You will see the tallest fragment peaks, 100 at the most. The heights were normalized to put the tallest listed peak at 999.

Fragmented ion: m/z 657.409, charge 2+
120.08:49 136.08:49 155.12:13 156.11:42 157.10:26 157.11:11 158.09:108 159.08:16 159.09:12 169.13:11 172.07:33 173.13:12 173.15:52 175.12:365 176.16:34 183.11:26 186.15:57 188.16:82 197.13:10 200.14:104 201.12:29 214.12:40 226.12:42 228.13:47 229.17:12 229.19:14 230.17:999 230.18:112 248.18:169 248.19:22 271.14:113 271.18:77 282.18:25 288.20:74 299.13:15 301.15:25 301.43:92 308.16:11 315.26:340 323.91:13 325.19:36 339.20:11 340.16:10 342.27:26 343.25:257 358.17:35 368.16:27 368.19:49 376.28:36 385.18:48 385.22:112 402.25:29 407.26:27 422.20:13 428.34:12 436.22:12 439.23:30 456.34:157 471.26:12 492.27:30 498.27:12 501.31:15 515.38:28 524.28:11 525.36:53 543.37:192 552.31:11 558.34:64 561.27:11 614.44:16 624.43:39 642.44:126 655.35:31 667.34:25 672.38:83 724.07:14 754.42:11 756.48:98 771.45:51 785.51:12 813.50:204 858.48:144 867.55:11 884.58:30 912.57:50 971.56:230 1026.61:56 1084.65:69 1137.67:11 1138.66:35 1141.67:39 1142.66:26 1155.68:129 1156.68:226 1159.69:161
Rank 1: (+229.16)-ILSVNGVNLR
Estimated probability: 99%
Competing matches: -
Calculated monoisotopic mass: 1312.8030 Da
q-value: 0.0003
Protein match: Disks large homolog 3 (Dlg3, P70175)
Organism: Mus musculus
Stretches of unproven order: none
Labelled peaks: 175.12 = y1; 288.20 = y2; 402.25 = y3; 501.31 = y4; 558.34 = y5; 672.38 = y6; 771.45 = y7; 858.48 = y8; 971.56 = y9; 343.25 = b1; 456.34 = b2; 543.37 = b3; 642.44 = b4; 756.48 = b5; 813.50 = b6; 912.57 = b7; 1026.61 = b8; 157.11 = y1-H2O; 158.09 = y1-NH3; 271.18 = y2-NH3; 385.22 = y3-NH3; 655.35 = y6-NH3; 754.42 = y7-NH3; 525.36 = b3-H2O; 624.43 = b4-H2O; 315.26 = a1; 428.34 = a2; 515.38 = a3; 614.44 = a4; 785.51 = a6; 884.58 = a7; 157.10 = GV internal; 172.07 = NG internal; 173.13 = LS-CO internal; 183.11 = LS-H2O internal; 200.14 = NL-CO internal; 201.12 = LS internal; 214.12 = VN internal; 228.13 = NL internal; 271.14 = VNG internal; 301.15 = SVN internal; 358.17 = SVNG internal; 385.18 = NGVN internal; 230.17 = tag ion

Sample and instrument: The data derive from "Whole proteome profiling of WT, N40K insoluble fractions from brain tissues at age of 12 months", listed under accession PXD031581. The specimen is from Mus musculus. Sample details: run type: fraction series; material: hippocampus; time: 12 months of age; extract: RIPA-insoluble fraction (8 M urea, 2% SDS); tmt mix: wild type and N40K transgenic; fraction: 29. Proteins were subjected to digestion with trypsin. Precursors were fragmented using HCD; instrument: Q Exactive HF.